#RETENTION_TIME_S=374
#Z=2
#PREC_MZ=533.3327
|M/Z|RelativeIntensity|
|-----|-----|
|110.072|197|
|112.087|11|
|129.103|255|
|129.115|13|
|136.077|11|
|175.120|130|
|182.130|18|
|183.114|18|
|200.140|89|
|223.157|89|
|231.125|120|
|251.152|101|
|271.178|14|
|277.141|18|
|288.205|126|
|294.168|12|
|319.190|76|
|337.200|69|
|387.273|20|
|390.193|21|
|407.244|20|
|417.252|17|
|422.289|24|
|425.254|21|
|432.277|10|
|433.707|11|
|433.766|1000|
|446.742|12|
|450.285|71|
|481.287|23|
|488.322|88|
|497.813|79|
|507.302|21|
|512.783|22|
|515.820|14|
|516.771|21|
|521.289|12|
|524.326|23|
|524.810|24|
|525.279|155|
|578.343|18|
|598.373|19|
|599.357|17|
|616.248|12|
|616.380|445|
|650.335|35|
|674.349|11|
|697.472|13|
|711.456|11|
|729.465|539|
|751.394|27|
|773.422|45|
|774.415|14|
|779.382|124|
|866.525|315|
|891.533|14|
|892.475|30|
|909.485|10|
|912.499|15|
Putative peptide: AKHIQTVIR
Est. probability: 99%
Close rivals: none
PTMs: none; Mass error: +5.0 ppm; Explained intensity: 77%; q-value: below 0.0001; Protein: Six-cysteine peptide SCIFF (DEACI_0404, A0A8S0XUV4); Protein positions: 2-10; Neutral mass: 1064.651 Da; Order taken from the database: none
Peak annotations:
- 110.072: Imm-H
- 112.087: Imm-R-NH3
- 129.115: Imm-R
- 175.120: y1
- 182.130: b2-H2O
- 183.114: b2-NH3
- 200.140: b2
- 223.157: internal HI-CO
- 251.152: internal HI
- 271.178: y2-NH3
- 288.205: y2
- 319.190: b3-H2O
- 337.200: b3
- 387.273: y3
- 422.289: a4
- 425.254: y7-NH3++
- 432.277: b4-H2O
- 433.766: y7++
- 450.285: b4
- 488.322: y4
- 497.813: y8++
- 507.302: internal KHIQ
- 524.326: precursor-H2O++
- 578.343: b5
- 598.373: y5-H2O
- 599.357: y5-NH3
- 616.380: y5
- 711.456: y6-H2O
- 729.465: y6
- 866.525: y7

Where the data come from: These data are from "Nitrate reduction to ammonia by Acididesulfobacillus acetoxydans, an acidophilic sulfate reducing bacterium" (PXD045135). The biological material was derived from Acididesulfobacillus acetoxydans. Recorded for this sample: strain: DSM 29876; material: cells; medium: anoxic basal medium with glycerol and yeast extract; time: mid-exponential phase; treatment: sulfate as electron acceptor (20 mM sulfate). Cleavage enzyme: trypsin. Tandem mass spectra were obtained on Orbitrap Exploris 480 by means of HCD fragmentation.